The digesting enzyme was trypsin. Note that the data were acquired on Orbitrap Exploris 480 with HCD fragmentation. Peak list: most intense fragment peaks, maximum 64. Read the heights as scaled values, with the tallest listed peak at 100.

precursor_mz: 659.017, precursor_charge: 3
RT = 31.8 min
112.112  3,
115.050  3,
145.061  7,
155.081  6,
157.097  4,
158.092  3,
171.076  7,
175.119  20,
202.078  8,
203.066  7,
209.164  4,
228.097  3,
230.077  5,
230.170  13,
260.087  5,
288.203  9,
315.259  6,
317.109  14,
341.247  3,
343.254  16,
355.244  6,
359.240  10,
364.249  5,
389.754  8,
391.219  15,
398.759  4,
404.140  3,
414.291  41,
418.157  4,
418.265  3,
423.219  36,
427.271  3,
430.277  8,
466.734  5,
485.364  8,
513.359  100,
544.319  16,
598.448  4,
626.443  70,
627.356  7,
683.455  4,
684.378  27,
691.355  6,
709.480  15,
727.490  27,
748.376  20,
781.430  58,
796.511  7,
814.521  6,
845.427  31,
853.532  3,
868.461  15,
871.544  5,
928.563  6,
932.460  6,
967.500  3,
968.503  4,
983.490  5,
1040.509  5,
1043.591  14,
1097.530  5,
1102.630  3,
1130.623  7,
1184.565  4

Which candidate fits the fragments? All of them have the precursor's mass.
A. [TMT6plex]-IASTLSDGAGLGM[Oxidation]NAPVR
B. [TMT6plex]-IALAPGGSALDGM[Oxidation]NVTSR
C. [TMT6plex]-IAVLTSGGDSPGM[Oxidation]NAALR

Result: C, [TMT6plex]-IAVLTSGGDSPGM[Oxidation]NAALR. Series b and y, matched ions: 3 for A, 3 for B and 21 for C.

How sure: near certain
Peak annotations:
115.050: GG internal
145.061: SG internal
155.081: PG internal
158.092: y1-NH3
175.119: y1
203.066: DS internal
230.077: GGD internal
230.170: cleaved tag
260.087: GDS internal
288.203: y2
315.259: a1
317.109: SGGD internal
343.254: b1
359.240: y3
391.219: y8-CH4SO^2
414.291: b2
423.219: y8^2
430.277: y4
466.734: y9^2
485.364: a3
513.359: b3
544.319: y5
598.448: a4
626.443: b4
627.356: y6-CH4SO
684.378: y7-CH4SO
691.355: y6
709.480: b5-H2O
727.490: b5
748.376: y7
781.430: y8-CH4SO
796.511: b6-H2O
814.521: b6
845.427: y8
853.532: b7-H2O
868.461: y9-CH4SO
871.544: b7
928.563: b8
932.460: y9
983.490: y10-CH4SO
1040.509: y11-CH4SO
1043.591: b9
1097.530: y12-CH4SO
1102.630: a10
1130.623: b10
1184.565: y13-CH4SO